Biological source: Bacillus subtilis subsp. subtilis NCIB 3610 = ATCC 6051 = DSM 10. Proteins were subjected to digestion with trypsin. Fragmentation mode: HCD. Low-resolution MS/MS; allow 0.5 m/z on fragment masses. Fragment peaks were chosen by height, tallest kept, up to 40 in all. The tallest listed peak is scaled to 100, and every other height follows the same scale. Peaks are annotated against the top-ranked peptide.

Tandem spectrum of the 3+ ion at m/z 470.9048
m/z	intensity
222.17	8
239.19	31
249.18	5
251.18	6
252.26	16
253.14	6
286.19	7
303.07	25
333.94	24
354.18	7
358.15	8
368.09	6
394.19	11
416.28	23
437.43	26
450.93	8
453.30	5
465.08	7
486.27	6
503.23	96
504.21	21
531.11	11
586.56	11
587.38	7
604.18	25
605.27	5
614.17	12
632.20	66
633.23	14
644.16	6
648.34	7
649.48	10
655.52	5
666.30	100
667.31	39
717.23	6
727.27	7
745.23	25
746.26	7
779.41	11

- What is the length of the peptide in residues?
  11 amino acid residues.

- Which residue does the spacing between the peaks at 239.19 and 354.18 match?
  Observed difference: 114.99. Matching residue: aspartate (D). Residue mass: 115.03.

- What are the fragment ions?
  303.07 (y2 +KR); 416.28 (y3 +L); 503.23 (y4 +S); 252.26 (y4²⁺); 666.30 (y5 +Y); 333.94 (y5²⁺); 779.41 (y6 +I); 586.56 (y9²⁺ +DDY); 437.43 (y10³⁺ +H); 239.19 (b2 +TH); 354.18 (b3 +D); 632.20 (b5 +DY); 745.23 (b6 +I); 286.19 (y2-NH3); 486.27 (y4-NH3); 648.34 (y5-H2O); 614.17 (b5-H2O); 727.27 (b6-H2O); 504.21 (y4 M+1); 633.23 (b5 M+1); 667.31 (y5 M+1); 746.26 (b6 M+1)

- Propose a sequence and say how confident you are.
  THDDYIYSLKR
Estimated probability: 0.99